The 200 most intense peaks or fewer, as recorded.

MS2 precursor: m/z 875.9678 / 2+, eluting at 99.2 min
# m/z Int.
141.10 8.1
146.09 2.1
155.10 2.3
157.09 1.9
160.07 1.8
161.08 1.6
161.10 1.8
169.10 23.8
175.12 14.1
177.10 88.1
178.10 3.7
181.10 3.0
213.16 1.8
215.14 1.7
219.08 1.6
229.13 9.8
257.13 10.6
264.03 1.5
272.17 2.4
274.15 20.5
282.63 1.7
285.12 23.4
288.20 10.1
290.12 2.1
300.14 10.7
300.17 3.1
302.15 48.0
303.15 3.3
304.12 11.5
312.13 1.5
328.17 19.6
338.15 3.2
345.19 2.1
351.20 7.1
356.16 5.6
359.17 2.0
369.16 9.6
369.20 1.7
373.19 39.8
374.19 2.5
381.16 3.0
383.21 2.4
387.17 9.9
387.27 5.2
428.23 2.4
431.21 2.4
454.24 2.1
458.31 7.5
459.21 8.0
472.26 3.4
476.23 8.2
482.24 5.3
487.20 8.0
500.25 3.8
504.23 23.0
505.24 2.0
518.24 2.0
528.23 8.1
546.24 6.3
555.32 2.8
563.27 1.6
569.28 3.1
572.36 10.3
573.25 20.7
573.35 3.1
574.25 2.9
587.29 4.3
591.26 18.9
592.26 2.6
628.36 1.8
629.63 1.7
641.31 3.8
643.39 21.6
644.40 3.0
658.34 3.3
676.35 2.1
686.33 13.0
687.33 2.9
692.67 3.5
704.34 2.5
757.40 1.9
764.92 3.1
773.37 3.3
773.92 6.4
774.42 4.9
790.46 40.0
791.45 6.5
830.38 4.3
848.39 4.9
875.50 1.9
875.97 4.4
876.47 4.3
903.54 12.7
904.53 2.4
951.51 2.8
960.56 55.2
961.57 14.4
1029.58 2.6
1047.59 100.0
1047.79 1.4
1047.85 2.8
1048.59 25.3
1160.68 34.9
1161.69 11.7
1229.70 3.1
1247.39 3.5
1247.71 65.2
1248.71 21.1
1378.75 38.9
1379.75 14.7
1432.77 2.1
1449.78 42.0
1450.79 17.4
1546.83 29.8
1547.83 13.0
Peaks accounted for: 175.12 is y1+; 288.20 is y2+; 387.27 is y3+; 458.31 is y4+; 572.36 is y5+; 643.39 is y6+; 790.46 is y7+; 903.54 is y8+; 960.56 is y9+; 1047.59 is y10+; 1160.68 is y11+; 1247.71 is y12+; 1378.75 is y13+; 1449.78 is y14+; 1546.83 is y15+; 773.92 is y15++; 302.15 is b2+; 373.19 is b3+; 504.23 is b4+; 591.26 is b5+; 704.34 is b6+; 848.39 is b8+; 555.32 is y5-NH3+; 1029.58 is y10-H2O+; 1229.70 is y12-H2O+; 764.92 is y15-H2O++; 573.25 is b5-H2O+; 686.33 is b6-H2O+; 773.37 is b7-H2O+; 830.38 is b8-H2O+; 177.10 is a1+; 274.15 is a2+; 345.19 is a3+; 476.23 is a4+; 563.27 is a5+; 676.35 is a6+; 875.97 is p++; 141.10 is PA-CO internal; 169.10 is PA internal; 213.16 is VL internal; 219.08 is MS internal; 290.12 is AMS internal; 300.14 is PAM internal; 387.17 is PAMS internal; 500.25 is PAMSL internal; 178.10 is a1+ M+1; 303.15 is b2+ M+1; 374.19 is b3+ M+1; 574.25 is b5-H2O+ M+1; 592.26 is b5+ M+1; 644.40 is y6+ M+1; 687.33 is b6-H2O+ M+1; 774.42 is y15++ M+1; 791.45 is y7+ M+1; 876.47 is p++ M+1; 904.53 is y8+ M+1; 961.57 is y9+ M+1; 1048.59 is y10+ M+1; 1161.69 is y11+ M+1; 1248.71 is y12+ M+1; 1379.75 is y13+ M+1; 1450.79 is y14+ M+1; 1547.83 is y15+ M+1
Best match: (+57.02)-FPAMSLSGLFANAVLR 75%; else anything else 25%
Precursor neutral mass: 1749.921 Da

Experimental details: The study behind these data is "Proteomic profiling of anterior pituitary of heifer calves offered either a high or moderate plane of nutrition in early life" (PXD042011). Derived from Bos taurus. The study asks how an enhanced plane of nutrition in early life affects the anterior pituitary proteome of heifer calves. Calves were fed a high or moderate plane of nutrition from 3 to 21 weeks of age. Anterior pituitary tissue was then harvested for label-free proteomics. Sample conditions: material: anterior pituitary; treatment: high plane of nutrition; time: 21 weeks of age. Peptides were produced with trypsin as the protease. Acquisition details: instrument Q Exactive HF, fragmentation HCD.